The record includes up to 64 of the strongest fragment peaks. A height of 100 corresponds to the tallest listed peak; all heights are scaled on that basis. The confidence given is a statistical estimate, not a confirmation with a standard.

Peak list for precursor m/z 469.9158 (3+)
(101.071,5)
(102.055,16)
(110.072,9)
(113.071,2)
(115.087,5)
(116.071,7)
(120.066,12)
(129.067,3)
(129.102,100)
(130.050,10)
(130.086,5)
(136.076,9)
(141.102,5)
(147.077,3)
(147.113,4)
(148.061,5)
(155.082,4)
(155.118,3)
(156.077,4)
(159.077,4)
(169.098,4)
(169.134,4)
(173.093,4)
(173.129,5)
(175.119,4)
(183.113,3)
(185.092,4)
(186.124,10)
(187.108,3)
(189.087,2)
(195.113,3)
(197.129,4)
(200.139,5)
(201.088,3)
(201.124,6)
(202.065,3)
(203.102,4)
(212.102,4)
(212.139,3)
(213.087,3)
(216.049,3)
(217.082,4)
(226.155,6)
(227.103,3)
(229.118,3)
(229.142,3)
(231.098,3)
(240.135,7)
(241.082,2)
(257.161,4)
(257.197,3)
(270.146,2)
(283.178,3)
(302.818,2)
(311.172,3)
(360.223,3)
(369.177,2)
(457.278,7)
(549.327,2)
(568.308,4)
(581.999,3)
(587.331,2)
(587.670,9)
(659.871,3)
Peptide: GKATVETDTGKTVT 0.90
Molecular formula: C58H102N16O24 | Calculated mass: 1406.7253 Da | Matched intensity: 19% | Bond coverage: 4 of 13 | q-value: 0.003 | Observed mass: 1406.726 Da | Order taken from the database: G1-K2, T4-V5, E6-V13
Assigned peaks:
ion	m/z
y_1-18	102.06
y_1	120.07
b_2-17	169.10
b_2	186.12
y_2-18	201.12
b_5^2+	229.14
b_3-17	240.14
b_3	257.16
b_5	457.28
b_6-18	568.31

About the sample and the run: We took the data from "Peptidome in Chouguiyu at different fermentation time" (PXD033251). The biological material was derived from Siniperca chuatsi. The peptides were not produced by a protease digestion step. Data were collected with HCD fragmentation on Q Exactive HF.